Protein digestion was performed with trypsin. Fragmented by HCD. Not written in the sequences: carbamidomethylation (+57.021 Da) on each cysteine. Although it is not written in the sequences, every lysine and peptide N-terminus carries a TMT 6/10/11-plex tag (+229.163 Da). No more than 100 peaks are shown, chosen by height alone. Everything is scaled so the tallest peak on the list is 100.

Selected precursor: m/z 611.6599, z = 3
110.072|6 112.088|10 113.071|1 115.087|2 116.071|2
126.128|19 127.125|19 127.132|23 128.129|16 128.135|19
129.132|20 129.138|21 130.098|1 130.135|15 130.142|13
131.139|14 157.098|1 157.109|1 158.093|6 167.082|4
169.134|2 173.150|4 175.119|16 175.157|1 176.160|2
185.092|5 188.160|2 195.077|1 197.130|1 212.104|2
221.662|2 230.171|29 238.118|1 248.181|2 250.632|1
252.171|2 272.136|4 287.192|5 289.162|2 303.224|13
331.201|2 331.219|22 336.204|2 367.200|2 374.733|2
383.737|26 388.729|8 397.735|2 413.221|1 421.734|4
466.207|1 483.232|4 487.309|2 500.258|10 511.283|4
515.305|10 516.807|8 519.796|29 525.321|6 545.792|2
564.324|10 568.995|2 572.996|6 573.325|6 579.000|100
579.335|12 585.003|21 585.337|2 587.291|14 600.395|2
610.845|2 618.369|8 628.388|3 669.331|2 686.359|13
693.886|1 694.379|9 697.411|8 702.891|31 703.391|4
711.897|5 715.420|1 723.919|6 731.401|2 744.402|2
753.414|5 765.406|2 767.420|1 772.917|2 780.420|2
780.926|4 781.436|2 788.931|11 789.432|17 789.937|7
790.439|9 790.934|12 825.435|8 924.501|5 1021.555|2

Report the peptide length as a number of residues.
It has 14 residues.

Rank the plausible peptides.
TPSIS(ph)PVRVSPNNR 99%

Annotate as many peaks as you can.
112.088 [imm. R-17], 126.128 [reporter ion], 127.125 [reporter ion], 127.132 [reporter ion], 128.129 [reporter ion], 128.135 [reporter ion], 129.132 [reporter ion], 129.138 [reporter ion], 130.135 [reporter ion], 130.142 [reporter ion], 131.139 [reporter ion], 157.098 [int PS-28], 157.109 [y1-18], 158.093 [y1-17], 167.082 [int PS-18], 169.134 [int PV-28], 175.119 [y1], 185.092 [int PS], 197.130 [int PV], 212.104 [int PN], 230.171 [cleaved tag], 250.632 [y4^2], 272.136 [y2-17], 289.162 [y2], 303.224 [a1], 331.219 [b1], 413.221 [y7-17^2], 421.734 [y7^2], 483.232 [y4-17], 487.309 [a3], 500.258 [y4], 511.283 [y9-17^2], 515.305 [b3], 519.796 [y9^2], 525.321 [b8-98^2], 579.000 [p-98^3], 579.335 [p-98^3+i], 587.291 [y5], 600.395 [a4], 618.369 [b10-98^2], 628.388 [b4], 669.331 [y6-17], 686.359 [y6], 697.411 [b5-98], 702.891 [y13-98^2], 703.391 [y13-98^2+i], 723.919 [b12-98^2], 825.435 [y7-17], 924.501 [y8-17], 1021.555 [y9-17]

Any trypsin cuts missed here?
1 missed, following R8.

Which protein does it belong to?
Catenin delta-2 (Ctnnd2, O35927), residues 1078 to 1091.